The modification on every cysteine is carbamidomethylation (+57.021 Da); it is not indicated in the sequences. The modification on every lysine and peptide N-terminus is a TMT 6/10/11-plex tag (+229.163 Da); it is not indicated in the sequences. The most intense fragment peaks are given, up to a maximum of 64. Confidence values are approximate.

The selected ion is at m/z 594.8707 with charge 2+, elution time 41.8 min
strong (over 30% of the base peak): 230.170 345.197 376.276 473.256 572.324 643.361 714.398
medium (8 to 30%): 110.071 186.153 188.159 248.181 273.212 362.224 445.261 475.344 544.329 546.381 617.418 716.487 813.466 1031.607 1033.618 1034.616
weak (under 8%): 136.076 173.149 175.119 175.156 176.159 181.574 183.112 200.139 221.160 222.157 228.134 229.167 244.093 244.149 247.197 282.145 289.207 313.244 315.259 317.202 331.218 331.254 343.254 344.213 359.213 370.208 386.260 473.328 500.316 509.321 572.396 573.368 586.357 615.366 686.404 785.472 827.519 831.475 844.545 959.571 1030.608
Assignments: 376.276 [y1+ +K], 475.344 [y2+ +V], 546.381 [y3+ +A], 617.418 [y4+ +A], 716.487 [y5+ +V], 844.545 [y6+ +Q], 345.197 [b1+ +D], 473.256 [b2+ +Q], 572.324 [b3+ +V], 643.361 [b4+ +A], 714.398 [b5+ +A], 813.466 [b6+ +V], 827.519 [y6-NH3+], 317.202 [a1+], 445.261 [a2+], 544.329 [a3+], 615.366 [a4+], 686.404 [a5+], 785.472 [a6+], 586.357 [parent-NH3++], 200.139 [internal QV-CO], 228.134 [internal QV], 370.208 [internal QVAA], 230.170 [whole tag]
First choice: DQVAAVK
Posterior probability: 99%
Mods: only the fixed ones; Formula: C47[13C]8H95N11[15N]2O15; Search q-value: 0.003; Source protein: Inactive dipeptidyl peptidase 10 (Dpp10, Q6NXK7); Precursor neutral mass: 1187.727 Da; Residues whose order the peaks leave open: none

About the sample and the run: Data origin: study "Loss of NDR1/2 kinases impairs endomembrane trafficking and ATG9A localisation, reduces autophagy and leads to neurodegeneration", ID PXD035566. Taxon: Mus musculus. Experimental condition: strain: C57BL/6J background; material: hippocampus; time: postnatal day 20; extract: total proteome (phospho-enrichment flow-through), high-pH reversed-phase fraction; tmt mix: 5 control and 5 Ndr1/2 double knockout hippocampi; fraction: high-pH fraction 4. The sample was digested using trypsin. Peptides were fragmented with HCD and the spectra were recorded on Orbitrap Eclipse.